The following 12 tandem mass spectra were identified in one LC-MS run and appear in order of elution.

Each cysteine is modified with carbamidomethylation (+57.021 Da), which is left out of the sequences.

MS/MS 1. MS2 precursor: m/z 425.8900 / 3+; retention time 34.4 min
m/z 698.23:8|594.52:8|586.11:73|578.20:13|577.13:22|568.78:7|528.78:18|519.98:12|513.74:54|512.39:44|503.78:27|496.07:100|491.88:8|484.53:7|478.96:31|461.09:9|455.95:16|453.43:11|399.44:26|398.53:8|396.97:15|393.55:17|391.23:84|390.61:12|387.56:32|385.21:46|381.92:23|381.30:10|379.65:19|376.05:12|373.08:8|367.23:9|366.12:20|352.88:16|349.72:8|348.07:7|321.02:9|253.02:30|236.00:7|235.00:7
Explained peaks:
321.02: y6^2+
698.23: y7
349.72: y7^2+
399.44: y8^2+
512.39: y10^2+
387.56: y11^3+
253.02: b2
366.12: b3
528.78: b10^2+
586.11: b11^2+
235.00: b2-18
461.09: b4-18
Proposed peptides:
- DHLIVGHRGANS | 0.99
Molecular formula: C53H86N20O17 | Monoisotopic mass: 1274.6480 Da | Explained intensity: 32% | Source protein: Aconitase-ribosomal protein bL21m fusion protein (aco2, Q9P7D4)

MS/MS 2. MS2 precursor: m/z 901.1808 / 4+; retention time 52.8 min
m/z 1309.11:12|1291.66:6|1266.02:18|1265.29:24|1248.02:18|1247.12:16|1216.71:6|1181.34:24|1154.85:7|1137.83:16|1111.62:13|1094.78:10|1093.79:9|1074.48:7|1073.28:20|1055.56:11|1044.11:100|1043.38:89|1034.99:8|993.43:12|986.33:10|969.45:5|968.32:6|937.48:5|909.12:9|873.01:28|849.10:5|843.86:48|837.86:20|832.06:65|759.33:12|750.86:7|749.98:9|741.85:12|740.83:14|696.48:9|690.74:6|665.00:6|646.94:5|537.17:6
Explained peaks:
993.43: y9
696.48: y13^2+
909.12: y17^2+
1043.38: y20^2+
1093.79: y21^2+
1137.83: y22^2+
1181.34: y23^2+
1216.71: y24^2+
1265.29: y25^2+
843.86: y25^3+
1309.11: y26^2+
873.01: y26^3+
986.33: b10
1073.28: b11
537.17: b11^2+
665.00: b14^2+
Proposed peptides:
- DAKNQAEGTASPASSTPTAPAEKEPTAPTTESKTTE | 0.90
Molecular formula: C148H241N41O63 | Monoisotopic mass: 3600.6915 Da | Explained intensity: 46% | Source protein: Protein vip1 (vip1, P87216)

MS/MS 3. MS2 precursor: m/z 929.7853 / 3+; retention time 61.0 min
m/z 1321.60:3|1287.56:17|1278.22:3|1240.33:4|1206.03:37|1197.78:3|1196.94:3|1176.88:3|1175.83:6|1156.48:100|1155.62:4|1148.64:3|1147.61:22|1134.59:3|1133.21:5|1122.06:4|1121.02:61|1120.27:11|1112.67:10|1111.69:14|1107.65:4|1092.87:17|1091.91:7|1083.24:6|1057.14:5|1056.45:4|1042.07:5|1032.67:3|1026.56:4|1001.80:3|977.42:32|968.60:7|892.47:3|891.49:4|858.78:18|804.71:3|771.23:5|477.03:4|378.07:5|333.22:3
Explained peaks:
977.42: y16^2+
1091.91: y18^2+
1121.02: y19^2+
1156.48: y20^2+
771.23: y20^3+
1206.03: y21^2+
1287.56: y22^2+
858.78: y22^3+
378.07: b3
1175.83: b21^2+
1032.67: y17-18^2+
1111.69: y19-18^2+
1278.22: y22-18^2+
Proposed peptides:
- DVYVAGTEPAYARGRNSLEYHQYK | 0.90
Molecular formula: C124H183N35O39 | Monoisotopic mass: 2786.3412 Da | Explained intensity: 68% | Source protein: Pyruvate dehydrogenase E1 component subunit alpha, mitochondrial (pda1, Q10489)

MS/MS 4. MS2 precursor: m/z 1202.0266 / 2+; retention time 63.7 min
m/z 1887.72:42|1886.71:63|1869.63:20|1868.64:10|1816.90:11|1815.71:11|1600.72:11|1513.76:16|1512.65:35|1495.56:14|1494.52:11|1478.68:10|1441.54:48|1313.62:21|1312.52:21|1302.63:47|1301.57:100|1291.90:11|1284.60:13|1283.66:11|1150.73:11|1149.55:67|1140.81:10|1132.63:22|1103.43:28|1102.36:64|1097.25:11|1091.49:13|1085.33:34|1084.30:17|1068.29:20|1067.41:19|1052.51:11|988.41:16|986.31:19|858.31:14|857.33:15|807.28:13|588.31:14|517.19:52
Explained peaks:
517.19: y5
588.31: y6
1091.49: y11
1301.57: y13
1102.36: b9
1312.52: b11
1441.54: b12
1512.65: b13
1815.71: b16
1886.71: b17
1149.55: b21^2+
1084.30: b9-18
1085.33: b9-17
1494.52: b13-18
1495.56: b13-17
1868.64: b17-18
1869.63: b17-17
1284.60: y13-17 or a11
1103.43: b9 M+1
1302.63: y13 M+1
1313.62: b11 M+1
1513.76: b13 M+1
1816.90: b16 M+1
1887.72: b17 M+1
Proposed peptides:
- DENEKNENEPIEASESAPTNVS | 0.90
Molecular formula: C96H151N27O45 | Monoisotopic mass: 2402.0357 Da | Explained intensity: 78% | Source protein: Single-stranded TG1-3 DNA-binding protein (tcg1, Q9HEQ9)

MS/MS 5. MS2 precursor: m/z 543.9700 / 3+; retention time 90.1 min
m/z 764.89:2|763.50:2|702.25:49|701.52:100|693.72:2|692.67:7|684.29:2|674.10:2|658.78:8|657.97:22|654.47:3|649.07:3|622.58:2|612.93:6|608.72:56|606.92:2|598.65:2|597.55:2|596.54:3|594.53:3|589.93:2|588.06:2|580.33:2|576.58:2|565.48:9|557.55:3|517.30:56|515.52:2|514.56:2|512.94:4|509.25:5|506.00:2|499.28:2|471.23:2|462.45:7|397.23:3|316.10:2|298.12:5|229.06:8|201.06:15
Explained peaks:
515.52: y9^2+
608.72: y11^2+
657.97: y12^2+
701.52: y13^2+
229.06: b2
316.10: b3
298.12: b3-18
397.23: b4-18
201.06: a2
Proposed peptides:
- DLSVGEALLKRPANF | 0.90
Molecular formula: C73H120N20O22 | Monoisotopic mass: 1628.8886 Da | Explained intensity: 52% | Source protein: 5'-AMP-activated protein kinase subunit gamma (cbs2, Q10343)

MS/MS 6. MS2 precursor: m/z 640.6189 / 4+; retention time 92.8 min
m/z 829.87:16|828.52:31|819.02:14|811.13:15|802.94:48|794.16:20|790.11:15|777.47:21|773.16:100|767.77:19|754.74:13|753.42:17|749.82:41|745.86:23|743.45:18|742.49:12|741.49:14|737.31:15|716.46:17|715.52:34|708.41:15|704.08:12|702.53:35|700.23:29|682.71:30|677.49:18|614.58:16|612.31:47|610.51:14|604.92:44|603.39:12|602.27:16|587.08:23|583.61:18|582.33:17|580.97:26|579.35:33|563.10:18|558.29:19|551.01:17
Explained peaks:
602.27: y5
715.52: y6
828.52: y7
773.16: y21^3+
702.53: b13^2+
745.86: b14^2+
716.46: y6 M+1
Proposed peptides:
- DKAFKESAARAIDSLKIINELVK | 0.90
Molecular formula: C114H195N31O35 | Monoisotopic mass: 2558.4432 Da | Explained intensity: 27% | Source protein: Putative glutathione S-transferase C460.02c (SPBC460.02c, B5BP46)

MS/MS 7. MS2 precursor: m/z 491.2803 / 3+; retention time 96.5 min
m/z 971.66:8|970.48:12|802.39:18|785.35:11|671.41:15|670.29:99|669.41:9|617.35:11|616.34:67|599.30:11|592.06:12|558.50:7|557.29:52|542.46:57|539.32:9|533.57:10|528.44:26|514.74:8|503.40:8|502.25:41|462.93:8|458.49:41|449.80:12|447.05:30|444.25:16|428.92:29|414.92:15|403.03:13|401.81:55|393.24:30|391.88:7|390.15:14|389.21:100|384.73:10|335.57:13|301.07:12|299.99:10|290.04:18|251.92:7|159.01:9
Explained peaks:
290.04: y2
389.21: y3
502.25: y4
251.92: y4^2+
616.34: y5
802.39: y6
401.81: y6^2+
458.49: y7^2+
514.74: y8^2+
444.25: b4
557.29: b5
335.57: b6^2+
428.92: b7^2+
970.48: b8
542.46: b9^2+
592.06: b10^2+
447.05: b11^3+
599.30: y5-17
785.35: y6-17
539.32: b5-18
670.29: b6 or b11^2+
159.01: immonium W
390.15: y3 M+1
503.40: y4 M+1
617.35: y5 M+1
971.66: b8 M+1
Proposed peptides:
- DKSIILWNLVRD | 0.99
Molecular formula: C67H110N18O19 | Monoisotopic mass: 1470.8195 Da | Explained intensity: 80% | Source protein: Small ribosomal subunit protein RACK1 (cpc2, Q10281)

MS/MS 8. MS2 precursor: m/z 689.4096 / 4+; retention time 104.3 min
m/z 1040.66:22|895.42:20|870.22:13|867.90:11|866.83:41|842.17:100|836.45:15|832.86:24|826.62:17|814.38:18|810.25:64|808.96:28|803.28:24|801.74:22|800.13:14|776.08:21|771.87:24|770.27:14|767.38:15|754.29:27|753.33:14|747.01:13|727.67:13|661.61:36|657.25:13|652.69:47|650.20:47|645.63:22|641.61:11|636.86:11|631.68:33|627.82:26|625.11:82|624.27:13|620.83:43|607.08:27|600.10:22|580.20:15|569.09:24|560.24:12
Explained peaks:
560.24: y5
753.33: y13^2+
810.25: y14^2+
866.83: y15^2+
620.83: y16^3+
767.38: b7
895.42: b8
569.09: b10^2+
Proposed peptides:
- DSIKPLLQKIILSSIRTKCEVVTL | 0.90
Molecular formula: C123H220N32O36S | Monoisotopic mass: 2753.6089 Da | Explained intensity: 22% | Source protein: Pentafunctional AROM polypeptide (aro1, Q9P7R0)

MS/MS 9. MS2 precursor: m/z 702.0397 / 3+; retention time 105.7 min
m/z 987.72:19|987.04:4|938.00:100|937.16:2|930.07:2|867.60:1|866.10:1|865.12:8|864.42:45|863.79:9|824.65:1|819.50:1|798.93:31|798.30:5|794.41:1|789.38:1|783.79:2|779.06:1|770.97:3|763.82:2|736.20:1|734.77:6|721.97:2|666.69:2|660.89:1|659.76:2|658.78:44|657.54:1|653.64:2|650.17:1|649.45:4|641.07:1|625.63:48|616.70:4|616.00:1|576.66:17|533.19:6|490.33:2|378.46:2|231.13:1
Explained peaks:
649.45: b11^2+
734.77: b13^2+
798.30: b14^2+
864.42: b15^2+
625.63: b16^3+
987.04: b17^2+
658.78: b17^3+
576.66: b15^3+ or y15-18^3+
Proposed peptides:
- DMIQRRALPTDAVQMFVL | 0.90
Molecular formula: C92H154N26O26S2 | Monoisotopic mass: 2103.0969 Da | Explained intensity: 45% | Source protein: ATP-dependent RNA helicase eIF4A (tif1, P47943)

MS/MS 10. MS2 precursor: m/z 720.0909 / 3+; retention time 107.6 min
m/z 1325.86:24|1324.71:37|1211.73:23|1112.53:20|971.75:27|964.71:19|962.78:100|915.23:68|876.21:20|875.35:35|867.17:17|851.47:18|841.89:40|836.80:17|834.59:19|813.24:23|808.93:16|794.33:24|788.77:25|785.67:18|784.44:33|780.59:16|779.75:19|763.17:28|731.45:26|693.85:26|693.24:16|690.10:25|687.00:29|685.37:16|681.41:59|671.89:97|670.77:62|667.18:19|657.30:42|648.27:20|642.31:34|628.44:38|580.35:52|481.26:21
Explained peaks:
834.59: y8
1112.53: b10
1211.73: b11
1324.71: b12
731.45: b13^2+
851.47: b16^2+
915.23: b17^2+
971.75: b18^2+
648.27: b18^3+
681.41: b19^3+
962.78: b18-18^2+
1325.86: b12 M+1
Proposed peptides:
- DAATIIRELEVIHPAAKLVV | 0.90
Molecular formula: C98H168N26O28 | Monoisotopic mass: 2157.2521 Da | Explained intensity: 35% | Source protein: Probable T-complex protein 1 subunit theta (cct8, P78921)

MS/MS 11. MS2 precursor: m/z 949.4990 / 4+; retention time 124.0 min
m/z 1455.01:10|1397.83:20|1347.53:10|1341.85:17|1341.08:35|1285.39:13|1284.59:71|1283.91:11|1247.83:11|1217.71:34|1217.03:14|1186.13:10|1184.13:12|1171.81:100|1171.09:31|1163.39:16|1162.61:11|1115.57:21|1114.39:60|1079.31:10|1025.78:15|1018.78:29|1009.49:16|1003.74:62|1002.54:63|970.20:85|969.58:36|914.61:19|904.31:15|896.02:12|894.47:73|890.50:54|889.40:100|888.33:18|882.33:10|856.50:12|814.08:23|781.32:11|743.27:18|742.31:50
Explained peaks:
742.31: y6
889.40: y7
1002.54: y8
896.02: b16^2+
1171.09: b20^2+
781.32: b20^3+
1284.59: b22^2+
856.50: b22^3+
1341.08: b23^2+
894.47: b23^3+
969.58: b25^3+
1018.78: b26^3+
1217.03: b31^3+
743.27: y6 M+1
890.50: y7 M+1
Proposed peptides:
- DAINPNNLKILEVINEKCFDPEIIIFPTSFYK | 0.90
Molecular formula: C176H272N40O51S | Monoisotopic mass: 3793.9641 Da | Explained intensity: 49% | Source protein: Uncharacterized N-acetyltransferase C663.13c (SPCC663.13c, O74519)

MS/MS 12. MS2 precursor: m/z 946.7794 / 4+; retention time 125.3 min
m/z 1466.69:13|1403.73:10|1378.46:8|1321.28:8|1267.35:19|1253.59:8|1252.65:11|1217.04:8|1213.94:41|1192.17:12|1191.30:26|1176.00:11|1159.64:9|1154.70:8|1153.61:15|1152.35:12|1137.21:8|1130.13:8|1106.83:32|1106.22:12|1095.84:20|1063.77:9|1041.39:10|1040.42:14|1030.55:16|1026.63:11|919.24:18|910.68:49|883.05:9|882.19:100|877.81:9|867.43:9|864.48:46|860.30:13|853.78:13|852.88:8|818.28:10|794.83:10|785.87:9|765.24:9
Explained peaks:
867.43: y8
1030.55: y9
1403.73: y12
910.68: y15^2+
1095.84: y19^2+
1159.64: y20^2+
1217.04: y21^2+
877.81: y23^3+
1040.42: b11
1153.61: b12
1252.65: b13
1466.69: b15
1191.30: b23^2+
1321.28: b25^2+
1063.77: b30^3+
1041.39: b11 M+1
1154.70: b12 M+1
1253.59: b13 M+1
Proposed peptides:
- DAVRVAQGVSGLVVDKGSLLRFLPYLYTGLQHALQ | 0.90
Molecular formula: C173H279N47O48 | Monoisotopic mass: 3783.0836 Da | Explained intensity: 38% | Source protein: Inosine-5'-monophosphate dehydrogenase (gua1, O14344)

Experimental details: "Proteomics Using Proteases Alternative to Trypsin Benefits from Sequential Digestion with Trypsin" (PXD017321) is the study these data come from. The sample was taken from Schizosaccharomyces pombe OY26. Experimental condition: strain: oy26; material: whole cell lysate; extract: in-gel digest with AspN. Protease: Asp-N. Spectra from LTQ Orbitrap Elite, fragmentation method CID. Low-resolution MS/MS; allow 0.5 m/z on fragment masses.